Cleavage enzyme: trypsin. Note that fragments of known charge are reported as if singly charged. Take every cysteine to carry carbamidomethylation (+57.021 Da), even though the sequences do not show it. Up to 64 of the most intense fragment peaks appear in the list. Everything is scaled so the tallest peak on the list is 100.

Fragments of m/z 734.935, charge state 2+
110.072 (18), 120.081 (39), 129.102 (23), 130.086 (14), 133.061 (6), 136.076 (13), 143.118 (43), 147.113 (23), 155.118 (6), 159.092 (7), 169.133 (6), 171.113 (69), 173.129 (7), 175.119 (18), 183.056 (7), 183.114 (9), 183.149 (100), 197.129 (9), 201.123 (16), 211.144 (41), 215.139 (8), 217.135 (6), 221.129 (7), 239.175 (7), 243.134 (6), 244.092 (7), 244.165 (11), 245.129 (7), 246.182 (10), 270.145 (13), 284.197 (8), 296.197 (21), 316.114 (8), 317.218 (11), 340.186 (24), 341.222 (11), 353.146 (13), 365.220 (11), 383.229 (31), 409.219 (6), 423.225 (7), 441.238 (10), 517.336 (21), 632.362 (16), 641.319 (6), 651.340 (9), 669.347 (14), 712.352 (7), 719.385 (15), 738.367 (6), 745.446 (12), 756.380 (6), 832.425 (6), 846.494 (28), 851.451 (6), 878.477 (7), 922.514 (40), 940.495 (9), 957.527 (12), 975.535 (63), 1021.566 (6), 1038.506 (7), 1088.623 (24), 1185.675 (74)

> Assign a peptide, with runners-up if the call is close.
  AVIPIETLDSLAVK	confident, 99%

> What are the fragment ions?
1185.675  y(11)
171.113  b(2)
975.535  y(9)
143.118  a(2)
846.494  y(8)
1088.623  y(10)
340.186  internal PIE
147.113  y(1)
129.102  y(1)-H2O
517.336  y(5)
632.362  y(6)
669.347  internal PIETLD
130.086  y(1)-NH3
745.446  y(7)
957.527  y(9)-H2O
317.218  y(3)
246.182  y(2)
441.238  internal PIET
284.197  b(3)
1021.566  b(10)-H2O

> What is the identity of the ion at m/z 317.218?
The signal at m/z 317.218 is annotated y(3): the last 3 residues (AVK), charge 1+.

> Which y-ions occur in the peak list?
y1, y2, y3, y5, y6, y7, y8, y9, y10 and y11.

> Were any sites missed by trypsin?
The peptide contains none.

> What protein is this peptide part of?
DNA primase large subunit (SFRICE_007768, A0A2H1WHY5, Spodoptera frugiperda), residues 275 to 288 (shared; other genes: 1).